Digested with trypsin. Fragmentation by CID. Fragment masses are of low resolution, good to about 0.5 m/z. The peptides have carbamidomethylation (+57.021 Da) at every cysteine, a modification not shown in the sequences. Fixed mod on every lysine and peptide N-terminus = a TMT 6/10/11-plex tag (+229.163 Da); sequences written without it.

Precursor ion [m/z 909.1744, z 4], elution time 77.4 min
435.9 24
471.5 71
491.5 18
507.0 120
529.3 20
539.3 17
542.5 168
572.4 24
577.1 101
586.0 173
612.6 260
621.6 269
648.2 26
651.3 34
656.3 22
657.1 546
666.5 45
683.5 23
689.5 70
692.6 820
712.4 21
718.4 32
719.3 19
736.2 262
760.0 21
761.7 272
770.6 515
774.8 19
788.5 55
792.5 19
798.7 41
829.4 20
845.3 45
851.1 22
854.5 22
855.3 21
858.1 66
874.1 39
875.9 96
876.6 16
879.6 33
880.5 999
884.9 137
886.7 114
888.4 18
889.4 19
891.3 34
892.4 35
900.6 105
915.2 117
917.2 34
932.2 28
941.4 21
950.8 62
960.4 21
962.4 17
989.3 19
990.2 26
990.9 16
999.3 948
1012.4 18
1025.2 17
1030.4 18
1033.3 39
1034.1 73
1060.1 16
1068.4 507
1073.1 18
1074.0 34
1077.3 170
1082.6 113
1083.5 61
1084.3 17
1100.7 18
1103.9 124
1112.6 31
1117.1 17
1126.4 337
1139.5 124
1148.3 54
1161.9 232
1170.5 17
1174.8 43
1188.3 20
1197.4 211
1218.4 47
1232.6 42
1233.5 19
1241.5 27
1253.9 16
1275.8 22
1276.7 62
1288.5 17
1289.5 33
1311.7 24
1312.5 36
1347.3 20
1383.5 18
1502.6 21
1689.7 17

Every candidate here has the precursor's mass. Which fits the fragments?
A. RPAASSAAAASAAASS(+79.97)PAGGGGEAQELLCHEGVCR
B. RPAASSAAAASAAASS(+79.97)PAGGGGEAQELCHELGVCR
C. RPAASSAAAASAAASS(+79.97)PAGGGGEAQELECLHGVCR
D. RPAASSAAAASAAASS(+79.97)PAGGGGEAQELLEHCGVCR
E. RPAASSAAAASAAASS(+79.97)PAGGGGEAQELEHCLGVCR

The peptide is RPAASSAAAASAAASS(+79.97)PAGGGGEAQELLEHCGVCR (D).

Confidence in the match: fairly confident, 95%
Peak identities:
- 651.3: y5
- 788.5: y6
- 917.2: y7
- 572.4: y9 2+
- 886.7: y16 2+
- 915.2: y17 2+
- 999.3: y19 2+
- 1126.4: y21 2+
- 1161.9: y22 2+
- 1232.6: y24 2+
- 1311.7: y26 2+
- 712.4: b5
- 435.9: b7 2+
- 471.5: b8 2+
- 507.0: b9 2+
- 542.5: b10 2+
- 586.0: b11 2+
- 1241.5: b12
- 621.6: b12 2+
- 1312.5: b13
- 657.1: b13 2+
- 692.6: b14 2+
- 932.2: b19 2+
- 960.4: b20 2+
- 1077.3: y21-H3PO4 2+
- 1112.6: y22-H3PO4 2+
- 770.6: b16-H3PO4 2+
- 854.5: b18-H3PO4 2+
- 736.2: b15 2+ or y12 2+
- 1068.4: b24-H3PO4 2+ or b33-H3PO4 3+
- 1197.4: y23 2+ or b26-H3PO4 2+
- 884.9: parent-H3PO4 4+